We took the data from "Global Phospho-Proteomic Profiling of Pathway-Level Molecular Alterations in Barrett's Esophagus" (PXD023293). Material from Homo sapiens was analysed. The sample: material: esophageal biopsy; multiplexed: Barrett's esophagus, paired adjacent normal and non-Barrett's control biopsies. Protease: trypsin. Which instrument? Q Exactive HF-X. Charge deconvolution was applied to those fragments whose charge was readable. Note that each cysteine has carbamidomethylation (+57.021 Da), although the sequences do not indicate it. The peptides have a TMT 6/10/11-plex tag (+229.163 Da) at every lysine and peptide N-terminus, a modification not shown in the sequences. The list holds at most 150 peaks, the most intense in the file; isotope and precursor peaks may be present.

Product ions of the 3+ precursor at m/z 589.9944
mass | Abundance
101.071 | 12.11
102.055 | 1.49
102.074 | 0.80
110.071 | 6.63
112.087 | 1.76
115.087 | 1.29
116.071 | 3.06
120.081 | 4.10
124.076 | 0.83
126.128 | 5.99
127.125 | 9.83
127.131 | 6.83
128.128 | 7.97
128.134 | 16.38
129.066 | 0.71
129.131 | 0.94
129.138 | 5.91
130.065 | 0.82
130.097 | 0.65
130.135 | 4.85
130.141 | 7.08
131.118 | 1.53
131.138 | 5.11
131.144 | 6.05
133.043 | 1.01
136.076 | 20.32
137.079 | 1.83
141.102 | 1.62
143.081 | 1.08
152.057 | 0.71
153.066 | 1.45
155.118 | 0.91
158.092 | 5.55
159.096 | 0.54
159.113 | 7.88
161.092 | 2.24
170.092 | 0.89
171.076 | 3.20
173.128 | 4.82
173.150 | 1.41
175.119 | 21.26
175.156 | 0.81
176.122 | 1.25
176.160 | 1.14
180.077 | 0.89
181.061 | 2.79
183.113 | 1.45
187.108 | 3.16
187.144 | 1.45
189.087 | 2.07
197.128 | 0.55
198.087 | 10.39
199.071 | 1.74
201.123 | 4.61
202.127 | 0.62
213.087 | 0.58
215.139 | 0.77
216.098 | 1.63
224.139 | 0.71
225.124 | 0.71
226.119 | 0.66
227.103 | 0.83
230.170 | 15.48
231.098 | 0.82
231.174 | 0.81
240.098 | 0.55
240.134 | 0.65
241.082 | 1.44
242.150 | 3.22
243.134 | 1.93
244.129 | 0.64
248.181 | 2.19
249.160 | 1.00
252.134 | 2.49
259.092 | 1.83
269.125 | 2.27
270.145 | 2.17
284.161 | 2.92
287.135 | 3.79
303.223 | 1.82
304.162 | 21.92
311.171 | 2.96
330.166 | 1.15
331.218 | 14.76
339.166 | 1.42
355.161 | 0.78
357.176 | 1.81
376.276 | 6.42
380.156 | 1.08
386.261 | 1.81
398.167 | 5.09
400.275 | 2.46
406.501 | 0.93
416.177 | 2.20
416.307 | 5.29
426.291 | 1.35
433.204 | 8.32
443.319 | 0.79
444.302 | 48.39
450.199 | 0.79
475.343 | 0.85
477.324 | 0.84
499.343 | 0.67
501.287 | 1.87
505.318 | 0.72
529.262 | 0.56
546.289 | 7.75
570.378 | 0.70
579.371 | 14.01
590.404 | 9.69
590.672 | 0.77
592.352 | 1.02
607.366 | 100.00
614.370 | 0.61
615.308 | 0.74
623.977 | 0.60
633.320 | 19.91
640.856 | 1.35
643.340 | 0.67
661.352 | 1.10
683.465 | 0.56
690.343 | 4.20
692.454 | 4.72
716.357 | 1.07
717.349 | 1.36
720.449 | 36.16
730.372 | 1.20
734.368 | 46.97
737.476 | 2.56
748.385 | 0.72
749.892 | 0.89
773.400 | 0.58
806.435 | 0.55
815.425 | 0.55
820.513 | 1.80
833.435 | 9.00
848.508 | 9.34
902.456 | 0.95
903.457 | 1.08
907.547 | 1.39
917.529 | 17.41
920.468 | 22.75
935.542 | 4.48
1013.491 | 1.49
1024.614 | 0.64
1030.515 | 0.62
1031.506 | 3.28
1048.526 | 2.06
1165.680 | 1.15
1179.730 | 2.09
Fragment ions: 175.119 y1, 304.162 y2, 433.204 y3, 546.289 y4, 633.320 y5, 734.368 y6, 833.435 y7, 920.468 y8, 1048.526 y9, 331.218 b1, 444.302 b2, 607.366 b3, 720.449 b4, 848.508 b5, 935.542 b6, 158.092 y1-NH3, 287.135 y2-NH3, 416.177 y3-NH3, 529.262 y4-NH3, 615.308 y5-H2O, 716.357 y6-H2O, 815.425 y7-H2O, 902.456 y8-H2O, 1030.515 y9-H2O, 1031.506 y9-NH3, 426.291 b2-H2O, 917.529 b6-H2O, 303.223 a1, 416.307 a2, 579.371 a3, 692.454 a4, 820.513 a5, 907.547 a6, 159.113 internal SV-CO, 161.092 internal TS-CO, 171.076 internal TS-H2O, 173.128 internal VT-CO, 183.113 internal VT-H2O, 187.108 internal SV, 189.087 internal TS, 198.087 internal QS-H2O, 201.123 internal VT, 215.139 internal IE-CO, 216.098 internal QS, 225.124 internal IE-H2O, 231.098 internal EE-CO, 241.082 internal EE-H2O, 242.150 internal LQ, 243.134 internal IE, 259.092 internal EE, 330.166 internal SIE, 101.071 Imm-Q, 102.055 Imm-E, 112.087 Imm-R-NH3, 136.076 Imm-Y, 230.170 whole tag, 126.128 reporter ion, 127.125 reporter ion, 127.131 reporter ion, 128.128 reporter ion, 128.134 reporter ion, 129.131 reporter ion, 129.138 reporter ion, 130.135 reporter ion, 130.141 reporter ion, 131.138 reporter ion, 131.144 reporter ion, 102.074 Imm-Q M+1, 137.079 Imm-Y M+1, 159.096 y1-NH3 M+1, 176.122 y1 M+1, 202.127 internal VT M+1, 231.174 whole tag M+1, 903.457 y8-H2O M+1
Potential peptides:
1) TLYLQSVTSIEER (confidence 0.99)
Modified residues: only the fixed ones | Elemental formula: C75[13C]4H131N18[15N]O26 | Precursor error: -0.2 ppm | Bonds covered: 12 of 12